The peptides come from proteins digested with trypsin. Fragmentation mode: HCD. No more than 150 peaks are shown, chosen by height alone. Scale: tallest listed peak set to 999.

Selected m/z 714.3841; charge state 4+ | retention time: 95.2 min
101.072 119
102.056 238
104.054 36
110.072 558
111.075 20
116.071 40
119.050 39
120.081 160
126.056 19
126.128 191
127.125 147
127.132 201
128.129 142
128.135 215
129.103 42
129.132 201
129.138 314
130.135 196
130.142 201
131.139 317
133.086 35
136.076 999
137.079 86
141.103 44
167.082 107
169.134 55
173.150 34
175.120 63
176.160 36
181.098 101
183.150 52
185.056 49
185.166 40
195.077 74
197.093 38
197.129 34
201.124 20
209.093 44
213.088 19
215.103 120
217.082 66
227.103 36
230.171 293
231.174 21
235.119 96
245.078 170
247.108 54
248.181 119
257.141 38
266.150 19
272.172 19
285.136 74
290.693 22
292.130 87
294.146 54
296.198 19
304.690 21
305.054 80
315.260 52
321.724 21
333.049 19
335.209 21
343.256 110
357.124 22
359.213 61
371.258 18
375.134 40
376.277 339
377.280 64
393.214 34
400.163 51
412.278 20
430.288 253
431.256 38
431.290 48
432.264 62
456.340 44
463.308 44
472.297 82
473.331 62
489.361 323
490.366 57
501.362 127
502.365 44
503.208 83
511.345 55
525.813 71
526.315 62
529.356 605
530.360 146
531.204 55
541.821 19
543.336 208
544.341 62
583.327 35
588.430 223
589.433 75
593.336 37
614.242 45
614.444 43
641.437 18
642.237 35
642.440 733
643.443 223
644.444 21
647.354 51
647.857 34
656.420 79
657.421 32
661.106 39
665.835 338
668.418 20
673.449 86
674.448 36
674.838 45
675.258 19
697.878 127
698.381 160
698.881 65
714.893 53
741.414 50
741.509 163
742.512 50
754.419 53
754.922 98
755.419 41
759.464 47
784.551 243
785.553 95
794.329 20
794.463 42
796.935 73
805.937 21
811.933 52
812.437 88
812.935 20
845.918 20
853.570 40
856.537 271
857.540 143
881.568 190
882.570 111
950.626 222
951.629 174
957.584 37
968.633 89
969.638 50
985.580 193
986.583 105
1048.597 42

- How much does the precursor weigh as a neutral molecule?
  Subtract 1.00728 from the m/z and multiply the result by 4: 2853.507 Da.

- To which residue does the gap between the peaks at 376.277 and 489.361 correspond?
  The distance between the peaks is 113.084, which fits the residue mass of leucine or isoleucine (L/I), 113.084.

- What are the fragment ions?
  376.277 [y1]; 489.361 [y2]; 588.430 [y3]; 784.551 [y5]; 1048.597 [y7]; 593.336 [y8 2+]; 343.256 [b1]; 430.288 [b2]; 529.356 [b3]; 642.440 [b4]; 741.509 [b5]; 856.537 [b6]; 985.580 [b7]; 853.570 [y6-H3PO4]; 950.626 [y7-H3PO4]; 412.278 [b2-H2O]; 511.345 [b3-H2O]; 315.260 [a1]; 501.362 [a3]; 614.444 [a4]; 957.584 [a7]; 169.134 [internal-PV-CO]; 197.129 [internal-PV]; 215.103 [internal-VD]; 217.082 [internal-DE-CO]; 235.119 [internal-HP]; 245.078 [internal-DE]; 257.141 [internal-FH-CO]; 285.136 [internal-FH]; 292.130 [internal-YQ]; 296.198 [internal-PVV]; 375.134 [internal-QMD]; 400.163 [internal-DFH]; 531.204 [internal-MDFH]; 101.072 [imm Q]; 102.056 [imm E]; 104.054 [imm M]; 110.072 [imm H]; 120.081 [imm F]; 136.076 [imm Y]; 230.171 [tag ion]; 126.128 [reporter ion]; 127.125 [reporter ion]; 127.132 [reporter ion]; 128.129 [reporter ion]; 128.135 [reporter ion]; 129.132 [reporter ion]; 129.138 [reporter ion]; 130.135 [reporter ion]; 130.142 [reporter ion]; 131.139 [reporter ion]; 111.075 [imm H iso1]; 137.079 [imm Y iso1]; 231.174 [tag ion iso1]; 377.280 [y1 iso1]; 431.290 [b2 iso1]; 490.366 [y2 iso1]; 502.365 [a3 iso1]; 530.360 [b3 iso1]; 589.433 [y3 iso1]; 643.443 [b4 iso1]; 644.444 [b4 iso2]; 742.512 [b5 iso1]; 785.553 [y5 iso1]; 857.540 [b6 iso1]; 951.629 [y7-H3PO4 iso1]; 986.583 [b7 iso1]

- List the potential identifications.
    [TMT6plex]-LSVLVDEYQMDFHPS[Phospho]PVVLK[TMT6plex] (0.99)

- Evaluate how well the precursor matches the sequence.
  From the calculated m/z, 714.3771, an error of +9.8 ppm follows.

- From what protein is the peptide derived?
  Mitofusin-2 (Mfn2, Q80U63), residues 441 to 460.